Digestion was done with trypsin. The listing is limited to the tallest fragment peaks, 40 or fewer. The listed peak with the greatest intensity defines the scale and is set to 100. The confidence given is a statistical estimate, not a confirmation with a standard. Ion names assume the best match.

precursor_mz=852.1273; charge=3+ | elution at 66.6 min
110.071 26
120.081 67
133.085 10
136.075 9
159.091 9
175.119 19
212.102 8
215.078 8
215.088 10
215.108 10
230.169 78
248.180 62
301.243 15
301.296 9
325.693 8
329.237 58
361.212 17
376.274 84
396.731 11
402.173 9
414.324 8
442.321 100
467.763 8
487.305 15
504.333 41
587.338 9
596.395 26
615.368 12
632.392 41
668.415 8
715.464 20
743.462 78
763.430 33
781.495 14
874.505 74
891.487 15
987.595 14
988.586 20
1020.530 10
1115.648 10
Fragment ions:
  120.081 imm F
  230.169 tag ion
  301.243 a(1)
  329.237 b(1)
  376.274 y(1)
  414.324 a(2)
  442.321 b(2)
  487.305 y(2)-NH3
  504.333 y(2)
  596.395 b(4)
  615.368 y(3)-NH3
  632.392 y(3)
  715.464 a(5)
  743.462 b(5)
  763.430 y(4)
  874.505 b(6)
  891.487 y(5)
  987.595 b(7)
  1020.530 y(6)
  1115.648 b(8)
Proposed peptide: (tmt)-VIPGFMIQGGGFTEQMQQK(tmt)
Estimated probability: 0.99
Formula: C109[13C]8H186N26[15N]2O31S2 | Theoretical neutral mass: 2553.3489 Da | Precursor error: +4.4 ppm | Bonds covered: 13 of 18 | Precursor neutral mass: 2553.360 Da